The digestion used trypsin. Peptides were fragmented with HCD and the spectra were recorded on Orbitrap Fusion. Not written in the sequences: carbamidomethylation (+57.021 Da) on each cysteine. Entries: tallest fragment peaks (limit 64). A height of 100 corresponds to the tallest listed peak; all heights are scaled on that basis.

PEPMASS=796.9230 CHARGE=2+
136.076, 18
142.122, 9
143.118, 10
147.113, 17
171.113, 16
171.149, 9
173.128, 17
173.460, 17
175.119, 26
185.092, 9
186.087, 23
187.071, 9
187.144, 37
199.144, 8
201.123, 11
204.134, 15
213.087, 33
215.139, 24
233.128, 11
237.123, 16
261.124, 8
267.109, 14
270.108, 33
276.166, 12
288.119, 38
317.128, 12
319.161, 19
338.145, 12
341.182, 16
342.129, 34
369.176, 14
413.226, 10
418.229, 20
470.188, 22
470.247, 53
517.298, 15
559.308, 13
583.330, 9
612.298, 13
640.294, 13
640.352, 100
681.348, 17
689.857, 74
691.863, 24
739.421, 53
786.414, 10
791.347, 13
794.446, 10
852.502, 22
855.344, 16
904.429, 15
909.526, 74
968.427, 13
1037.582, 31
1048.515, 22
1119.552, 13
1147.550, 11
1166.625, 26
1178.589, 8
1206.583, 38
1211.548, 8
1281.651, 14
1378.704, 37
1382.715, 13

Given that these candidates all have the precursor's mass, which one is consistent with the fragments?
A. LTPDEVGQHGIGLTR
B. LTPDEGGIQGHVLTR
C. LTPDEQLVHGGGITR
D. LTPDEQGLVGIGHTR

D fits best. Counting the matched b and y ions gives 8 for A, 8 for B, 9 for C and 15 for D.

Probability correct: 0.99
Fragment matches: 143.118 (internal GL-CO); 171.113 (internal GL); 175.119 (y1); 185.092 (internal PD-CO); 186.087 (internal QG); 187.144 (a2); 213.087 (internal PD); 215.139 (b2); 276.166 (y2); 342.129 (internal PDE); 413.226 (y3); 470.188 (internal PDEQ); 470.247 (y4); 583.330 (y5); 640.294 (internal PDEQGL); 640.352 (y6); 681.348 (y13-NH3++); 689.857 (y13++); 739.421 (y7); 852.502 (y8); 909.526 (y9); 1037.582 (y10); 1166.625 (y11); 1281.651 (y12); 1378.704 (y13)